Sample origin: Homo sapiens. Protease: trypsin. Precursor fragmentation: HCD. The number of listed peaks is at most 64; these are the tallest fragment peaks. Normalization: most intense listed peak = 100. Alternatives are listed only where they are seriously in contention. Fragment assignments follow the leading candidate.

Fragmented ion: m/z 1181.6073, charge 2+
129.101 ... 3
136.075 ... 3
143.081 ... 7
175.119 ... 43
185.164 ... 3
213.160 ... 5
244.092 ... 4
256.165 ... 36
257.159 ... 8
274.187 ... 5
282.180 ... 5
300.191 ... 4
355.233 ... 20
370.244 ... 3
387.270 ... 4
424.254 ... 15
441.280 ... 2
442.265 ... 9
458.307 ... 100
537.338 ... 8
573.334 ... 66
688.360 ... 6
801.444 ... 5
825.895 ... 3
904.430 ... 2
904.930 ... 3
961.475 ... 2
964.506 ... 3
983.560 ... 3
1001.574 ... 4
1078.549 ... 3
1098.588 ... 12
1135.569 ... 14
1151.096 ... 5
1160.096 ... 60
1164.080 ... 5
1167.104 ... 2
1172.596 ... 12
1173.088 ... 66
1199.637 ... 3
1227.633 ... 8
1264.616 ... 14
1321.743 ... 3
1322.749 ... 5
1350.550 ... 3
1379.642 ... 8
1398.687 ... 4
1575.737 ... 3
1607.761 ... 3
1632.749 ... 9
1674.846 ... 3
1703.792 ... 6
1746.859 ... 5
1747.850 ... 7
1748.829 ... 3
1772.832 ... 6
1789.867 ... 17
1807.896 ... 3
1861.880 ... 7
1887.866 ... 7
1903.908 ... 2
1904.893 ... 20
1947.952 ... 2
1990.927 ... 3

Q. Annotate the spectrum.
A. 175.12 (y1), 274.19 (y2), 387.27 (y3), 458.31 (y4), 573.33 (y5), 688.36 (y6), 801.44 (y7), 964.51 (y8), 1078.55 (y9), 1135.57 (y10), 1264.62 (y11), 1379.64 (y12), 904.43 (y17^2+), 143.08 (b1), 256.17 (b2), 355.23 (b3), 442.27 (b4), 983.56 (b10), 1098.59 (b11), 1227.63 (b12), 1398.69 (b14), 1674.85 (b16), 1789.87 (b17), 1904.89 (b18), 257.16 (y2-NH3), 370.24 (y3-NH3), 441.28 (y4-NH3), 1575.74 (y14-NH3), 1632.75 (y15-NH3), 1703.79 (y16-NH3), 1903.91 (y18-NH3), 1990.93 (y19-NH3), 424.25 (b4-H2O), 537.34 (b5-H2O), 1772.83 (b17-NH3), 1887.87 (b18-NH3), 1199.64 (a12), 1172.60 (precursor-H2O^2+), 1173.09 (precursor-NH3^2+), 185.16 (LV-CO internal), 213.16 (LV internal), 282.18 (LVS-H2O internal), 300.19 (LVS internal), 136.08 (immonium Y), 904.93 (y17^2+ isotope)

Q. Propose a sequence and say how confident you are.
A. (+43.01)-VLVSLSAGGRDEGNYLDDALVR
Posterior probability: 99%
Could also be: none close

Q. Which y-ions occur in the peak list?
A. y1, y2, y3, y4, y5, y6, y7, y8, y9, y10, y11, y12 and y17.

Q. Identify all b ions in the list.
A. b1, b2, b3, b4, b10, b11, b12, b14, b16, b17 and b18.